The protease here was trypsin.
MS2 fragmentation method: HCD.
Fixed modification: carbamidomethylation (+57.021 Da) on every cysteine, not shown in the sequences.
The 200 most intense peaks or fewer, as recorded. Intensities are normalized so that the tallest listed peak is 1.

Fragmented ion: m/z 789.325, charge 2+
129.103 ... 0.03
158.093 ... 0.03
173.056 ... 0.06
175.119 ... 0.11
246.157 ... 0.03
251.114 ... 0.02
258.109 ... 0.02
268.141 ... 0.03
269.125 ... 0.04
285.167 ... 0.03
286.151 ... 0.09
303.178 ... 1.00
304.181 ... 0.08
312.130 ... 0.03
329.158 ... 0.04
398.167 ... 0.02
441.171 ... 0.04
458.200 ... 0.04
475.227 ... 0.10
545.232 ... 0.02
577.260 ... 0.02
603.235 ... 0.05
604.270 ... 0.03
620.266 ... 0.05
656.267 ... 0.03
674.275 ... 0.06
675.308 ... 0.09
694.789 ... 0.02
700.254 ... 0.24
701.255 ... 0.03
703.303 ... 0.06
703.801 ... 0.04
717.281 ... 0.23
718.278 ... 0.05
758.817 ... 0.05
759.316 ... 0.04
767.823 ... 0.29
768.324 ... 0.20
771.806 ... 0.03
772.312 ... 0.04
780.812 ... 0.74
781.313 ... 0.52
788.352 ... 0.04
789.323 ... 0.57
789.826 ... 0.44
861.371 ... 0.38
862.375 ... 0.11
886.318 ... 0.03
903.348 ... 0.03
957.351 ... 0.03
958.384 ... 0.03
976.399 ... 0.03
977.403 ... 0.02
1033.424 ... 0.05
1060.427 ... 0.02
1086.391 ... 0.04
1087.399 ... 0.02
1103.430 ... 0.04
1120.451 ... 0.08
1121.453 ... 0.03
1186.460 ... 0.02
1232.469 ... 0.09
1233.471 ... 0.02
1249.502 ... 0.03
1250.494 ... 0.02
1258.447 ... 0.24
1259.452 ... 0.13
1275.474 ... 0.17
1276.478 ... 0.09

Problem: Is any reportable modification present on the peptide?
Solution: The answer is yes: carbamylation on the N-terminus.

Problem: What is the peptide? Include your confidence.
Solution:
1. [Carbamyl]-ERESGDGEAEGDQR [0.99]

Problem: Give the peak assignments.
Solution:
mz,ion
175.119,y1
303.178,y2
475.227,y4
604.270,y5
675.308,y6
861.371,y8
976.399,y9
1033.424,y10
1120.451,y11
1249.502,y12
703.303,y13++
173.056,b1
329.158,b2
458.200,b3
545.232,b4
717.281,b6
903.348,b8
1103.430,b10
1275.474,b12
158.093,y1-NH3
285.167,y2-H2O
286.151,y2-NH3
958.384,y9-H2O
1232.469,y12-NH3
694.789,y13-NH3++
312.130,b2-NH3
441.171,b3-NH3
700.254,b6-NH3
886.318,b8-NH3
957.351,b9-NH3
1086.391,b10-NH3
1258.447,b12-NH3
780.812,precursor-NH3++
789.323,precursor++
258.109,internal-GEA
304.181,y2 isotope
701.255,b6-NH3 isotope
703.801,y13++ isotope
718.278,b6 isotope
781.313,precursor-NH3++ isotope
789.826,precursor++ isotope
862.375,y8 isotope
977.403,y9 isotope
1087.399,b10-NH3 isotope
1121.453,y11 isotope
1233.471,y12-NH3 isotope
1259.452,b12-NH3 isotope
1276.478,b12 isotope